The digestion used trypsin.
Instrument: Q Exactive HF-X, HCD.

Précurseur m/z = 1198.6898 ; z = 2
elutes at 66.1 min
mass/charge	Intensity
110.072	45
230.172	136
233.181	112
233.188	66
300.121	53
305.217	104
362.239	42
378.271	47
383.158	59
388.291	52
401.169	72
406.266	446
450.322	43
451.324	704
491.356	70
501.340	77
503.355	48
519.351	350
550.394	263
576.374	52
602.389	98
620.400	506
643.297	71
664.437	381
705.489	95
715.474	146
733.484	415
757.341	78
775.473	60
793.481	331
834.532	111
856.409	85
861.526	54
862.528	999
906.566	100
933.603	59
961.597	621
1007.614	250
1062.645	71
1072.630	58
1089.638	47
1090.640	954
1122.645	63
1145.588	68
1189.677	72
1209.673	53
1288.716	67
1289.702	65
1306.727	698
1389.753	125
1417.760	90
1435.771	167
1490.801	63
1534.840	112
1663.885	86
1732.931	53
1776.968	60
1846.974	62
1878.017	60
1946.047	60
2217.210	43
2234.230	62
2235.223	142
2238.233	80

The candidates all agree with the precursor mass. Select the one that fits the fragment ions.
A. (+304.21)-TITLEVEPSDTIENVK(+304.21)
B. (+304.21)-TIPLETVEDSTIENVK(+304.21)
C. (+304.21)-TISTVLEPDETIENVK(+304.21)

A. b and y ions matched in the spectrum: 26 for A, 15 for B and 14 for C.

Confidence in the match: 99%
Peak identities:
862.528	b5
1090.640	b7
451.324	y1
1306.727	y9
961.597	b6
620.400	b3
406.266	b1
733.484	b4
664.437	y3
519.351	b2
793.481	y4
550.394	y2
1007.614	y6
1435.771	y10
715.474	b4-H2O
1389.753	b10
1534.840	y11
834.532	a5
305.217	whole tag
906.566	y5
602.389	b3-H2O
705.489	a4
1417.760	y10-H2O
1663.885	y12
501.340	b2-H2O
401.169	internal PSDT
1189.677	precursor-H2O++
643.297	internal PSDTIE
1062.645	a7
491.356	a2
1288.716	y9-H2O
1289.702	y9-NH3
1122.645	y7
1490.801	b11
1846.974	b14
775.473	y4-H2O
1776.968	y13
1878.017	y14
1946.047	b15
933.603	a6
1072.630	b7-H2O
1732.931	b13
1209.673	y8
300.121	internal PSD
378.271	a1